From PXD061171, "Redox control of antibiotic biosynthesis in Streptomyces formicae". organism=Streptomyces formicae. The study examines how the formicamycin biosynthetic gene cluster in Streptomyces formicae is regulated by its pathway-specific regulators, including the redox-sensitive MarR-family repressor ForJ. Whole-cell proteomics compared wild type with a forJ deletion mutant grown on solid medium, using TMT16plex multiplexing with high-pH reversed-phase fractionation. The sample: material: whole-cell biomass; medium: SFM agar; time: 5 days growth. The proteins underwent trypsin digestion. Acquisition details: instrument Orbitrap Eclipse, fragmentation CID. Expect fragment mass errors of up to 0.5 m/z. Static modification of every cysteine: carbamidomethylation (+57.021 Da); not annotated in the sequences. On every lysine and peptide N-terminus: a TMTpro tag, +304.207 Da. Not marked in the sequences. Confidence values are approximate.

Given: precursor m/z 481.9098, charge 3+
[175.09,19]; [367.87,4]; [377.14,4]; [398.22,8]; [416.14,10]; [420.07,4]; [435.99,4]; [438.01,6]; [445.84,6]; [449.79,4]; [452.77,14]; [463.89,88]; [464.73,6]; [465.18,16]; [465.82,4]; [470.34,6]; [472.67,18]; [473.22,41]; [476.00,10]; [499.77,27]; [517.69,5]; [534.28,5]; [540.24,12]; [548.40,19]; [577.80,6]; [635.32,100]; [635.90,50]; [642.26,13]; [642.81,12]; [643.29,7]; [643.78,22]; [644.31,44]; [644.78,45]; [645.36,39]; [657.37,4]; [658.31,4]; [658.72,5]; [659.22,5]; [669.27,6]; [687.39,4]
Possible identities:
1) GREGAEYSDR, confident
Mods: only the fixed ones
Matched intensity: 38%
Backbone bonds with an ion: 6 of 9
Protein: Putative integral membrane protein (KY5_4295c, A0A291QCX0)
Protein's organism: Streptomyces formicae
Precursor neutral mass: 1442.708 Da
Explained peaks: y(1)+ = 175.09; y(3)+ = 377.14; b(6)++ = 452.77; y(8)++ = 463.89; parent-H2O+++ = 476.00; b(7)++ = 534.28; y(4)+ = 540.24; b(8)++ = 577.80; b(9)++ = 635.32; y(5)+ = 669.27; b(4)-NH3+ = 687.39